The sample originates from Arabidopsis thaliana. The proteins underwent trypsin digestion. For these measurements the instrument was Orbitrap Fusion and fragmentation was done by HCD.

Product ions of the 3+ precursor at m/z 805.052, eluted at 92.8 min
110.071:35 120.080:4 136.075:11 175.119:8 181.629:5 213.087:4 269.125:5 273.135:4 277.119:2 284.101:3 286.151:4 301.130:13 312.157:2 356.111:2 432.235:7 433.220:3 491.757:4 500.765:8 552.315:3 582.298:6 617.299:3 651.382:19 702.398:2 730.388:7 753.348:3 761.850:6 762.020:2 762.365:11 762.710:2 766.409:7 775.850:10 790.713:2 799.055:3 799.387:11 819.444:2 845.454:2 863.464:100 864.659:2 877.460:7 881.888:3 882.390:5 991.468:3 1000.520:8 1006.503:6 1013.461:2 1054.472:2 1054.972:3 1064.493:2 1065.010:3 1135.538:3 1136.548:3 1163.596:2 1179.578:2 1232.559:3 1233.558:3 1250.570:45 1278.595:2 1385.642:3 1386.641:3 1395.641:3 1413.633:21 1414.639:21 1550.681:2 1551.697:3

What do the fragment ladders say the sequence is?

The precursor's neutral mass is 2412.134 Da, given m/z 805.052 and charge 3+.

y-ion ladder, read starting at the C-terminus, from H2O plus a proton (19.018):
y1 175.119: +156.101 = R
y(n) 552.315: +377.196 = a gap of unknown composition
y(n) 651.382: +99.067 = V
y(n) 766.409: +115.027 = D
y(n) 863.464: +97.055 = P
y(n) 1000.520: +137.056 = H
y(n) 1163.596: +163.076 = Y
Step from the last y ion to MH+: 1249.55 = a gap of unknown composition

b ions read from the N-terminal end; the starting point is a proton (1.007):
b2 286.151: +285.144 = tentatively E + R, or V + W, order unknown
b3 433.220: +147.069 = F
b5 617.299: +184.079 = tentatively P + S, order unknown
b6 730.388: +113.089 = L/I
b7 877.460: +147.072 = F
b8 1006.503: +129.043 = E
b9 1135.538: +129.035 = E
b10 1250.570: +115.032 = D
b11 1413.633: +163.063 = Y
b12 1550.681: +137.048 = H

Together the steps give [285.144 Da]F[184.079 Da]LFEEDYHPDV[377.196 Da]R, with each open stretch written as its mass. Each L may be isoleucine.

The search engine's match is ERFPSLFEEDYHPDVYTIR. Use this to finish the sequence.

ER weighs 285.144, for the gap of 285.144.
PS weighs 184.085, for the gap of 184.079.
YTI weighs 377.195, for the gap of 377.196.
Calculated mass 2412.139 Da; observed 2412.134 Da.

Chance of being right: 0.99
Identified fragments:
- imm(H), 110.07
- imm(F), 120.08
- imm(Y), 136.08
- y1, 175.12
- PD internal, 213.09
- b2-NH3, 269.13
- YH-CO internal, 273.14
- FE internal, 277.12
- b2, 286.15
- YH internal, 301.13
- PDV internal, 312.16
- y7++, 432.24
- b3, 433.22
- y8-H2O++, 491.76
- y8++, 500.77
- y4, 552.32
- y9++, 582.30
- b5, 617.30
- y5, 651.38
- a6, 702.40
- b6, 730.39
- y6, 766.41
- b12++, 775.85
- parent-H2O+++, 799.06
- parent-NH3+++, 799.39
- y7-H2O, 845.45
- y7, 863.46
- b7, 877.46
- b14++, 881.89
- b14++ iso1, 882.39
- y8, 1000.52
- b8, 1006.50
- b17-H2O++, 1054.47
- b17-NH3++, 1054.97
- b9, 1135.54
- b9 iso1, 1136.55
- y9, 1163.60
- b10-H2O, 1232.56
- b10-H2O iso1, 1233.56
- b10, 1250.57
- a11, 1385.64
- a11 iso1, 1386.64
- b11, 1413.63
- b11 iso1, 1414.64
- b12, 1550.68
- b12 iso1, 1551.70